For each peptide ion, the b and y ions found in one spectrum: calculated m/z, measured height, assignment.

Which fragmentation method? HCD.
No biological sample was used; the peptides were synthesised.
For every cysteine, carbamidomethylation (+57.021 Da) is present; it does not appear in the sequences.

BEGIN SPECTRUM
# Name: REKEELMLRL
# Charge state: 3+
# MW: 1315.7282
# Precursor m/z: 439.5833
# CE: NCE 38
132.102[4] "y(1)"|207.627[1] "b(3)(2+)"|266.667[1] "y(4)(2+)"|272.148[13] "b(4)(2+)"|286.151[35] "b(2)"|288.203[31] "y(2)"|336.669[8] "b(5)(2+)"|393.211[2] "b(6)(2+)"
401.287[39] "y(3)"|414.246[28] "b(3)"|516.299[3] "y(8)(2+)"|532.328[100] "y(4)"|543.289[16] "b(4)"|645.412[32] "y(5)"|672.331[23] "b(5)"|774.454[12] "y(6)"
785.415[2] "b(6)"|903.497[3] "y(7)"|916.456[1] "b(7)"
END SPECTRUM

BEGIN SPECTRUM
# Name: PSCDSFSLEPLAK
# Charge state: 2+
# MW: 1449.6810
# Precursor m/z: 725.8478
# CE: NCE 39
147.113[13] "y(1)"|185.092[20] "b(2)"|218.150[31] "y(2)"|331.234[6] "y(3)"|345.123[6] "b(3)"|428.287[100] "y(4)"|460.150[21] "b(4)"|547.182[6] "b(5)"
557.329[10] "y(5)"|633.805[1] "y(11)(2+)"|670.413[6] "y(6)"|694.250[3] "b(6)"|757.445[16] "y(7)"|781.282[4] "b(7)"|894.366[2] "b(8)"|904.514[8] "y(8)"
991.546[10] "y(9)"|1023.409[7] "b(9)"|1106.573[8] "y(10)"|1120.462[1] "b(10)"|1233.546[1] "b(11)"|1266.604[8] "y(11)"|1353.635[13] "y(12)"
END SPECTRUM

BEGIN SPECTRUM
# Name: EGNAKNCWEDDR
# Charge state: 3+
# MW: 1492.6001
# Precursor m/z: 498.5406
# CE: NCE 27
175.119[23] "y(1)"|187.071[2] "b(2)"|290.146[42] "y(2)"|360.651[3] "y(5)(2+)"|405.173[53] "y(3)"|440.666[11] "y(6)(2+)"|534.215[100] "y(4)"|561.735[29] "y(8)(2+)"
597.254[24] "y(9)(2+)"|614.289[3] "b(6)"|654.275[8] "y(10)(2+)"|682.786[19] "y(11)(2+)"|720.295[30] "y(5)"|880.325[7] "y(6)"|994.368[8] "y(7)"
END SPECTRUM

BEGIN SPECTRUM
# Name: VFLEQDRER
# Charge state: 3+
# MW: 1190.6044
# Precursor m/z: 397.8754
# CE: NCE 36
175.119[47] "y(1)"|230.635[56] "y(3)(2+)"|247.144[8] "b(2)"|288.148[4] "y(4)(2+)"|304.162[19] "y(2)"|352.178[28] "y(5)(2+)"|416.699[29] "y(6)(2+)"|460.263[11] "y(3)"
473.241[100] "y(7)(2+)"|546.775[65] "y(8)(2+)"|575.290[2] "y(4)"|703.348[3] "y(5)"|832.391[3] "y(6)"|945.475[1] "y(7)"
END SPECTRUM

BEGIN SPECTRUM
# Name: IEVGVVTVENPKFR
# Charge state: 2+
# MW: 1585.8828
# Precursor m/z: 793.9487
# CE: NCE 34
175.119[8] "y(1)"|243.134[88] "b(2)"|322.187[5] "y(2)"|342.202[11] "b(3)"|399.224[32] "b(4)"|445.248[3] "y(7)(2+)"|450.282[1] "y(3)"|495.772[8] "y(8)(2+)"
498.292[16] "b(5)"|545.306[13] "y(9)(2+)"|547.335[21] "y(4)"|594.840[2] "y(10)(2+)"|597.361[1] "b(6)"|623.351[8] "y(11)(2+)"|661.378[28] "y(5)"|672.885[9] "y(12)(2+)"
698.408[1] "b(7)"|737.407[2] "y(13)(2+)"|790.421[36] "y(6)"|889.489[32] "y(7)"|990.537[100] "y(8)"|1089.605[98] "y(9)"|1188.674[13] "y(10)"|1245.695[45] "y(11)"
1344.763[23] "y(12)"|1473.806[2] "y(13)"
END SPECTRUM

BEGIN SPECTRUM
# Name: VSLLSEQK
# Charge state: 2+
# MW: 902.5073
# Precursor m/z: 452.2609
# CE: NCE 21
147.113[5] "y(1)"|187.108[64] "b(2)"|275.171[7] "y(2)"|300.192[17] "b(3)"|302.669[1] "y(5)(2+)"|359.211[25] "y(6)(2+)"|402.727[5] "y(7)(2+)"|404.214[5] "y(3)"
413.276[9] "b(4)"|491.246[66] "y(4)"|500.308[1] "b(5)"|604.330[71] "y(5)"|629.350[1] "b(6)"|717.414[100] "y(6)"|757.409[1] "b(7)"|804.446[80] "y(7)"
END SPECTRUM

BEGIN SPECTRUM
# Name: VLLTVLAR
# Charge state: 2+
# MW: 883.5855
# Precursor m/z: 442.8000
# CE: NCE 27
175.119[3] "y(1)"|213.160[43] "b(2)"|229.658[1] "y(4)(2+)"|246.156[2] "y(2)"|280.182[1] "y(5)(2+)"|326.244[3] "b(3)"|336.724[2] "y(6)(2+)"|359.240[9] "y(3)"
393.266[1] "y(7)(2+)"|427.292[2] "b(4)"|458.309[16] "y(4)"|526.360[1] "b(5)"|559.356[50] "y(5)"|672.440[100] "y(6)"|785.524[11] "y(7)"
END SPECTRUM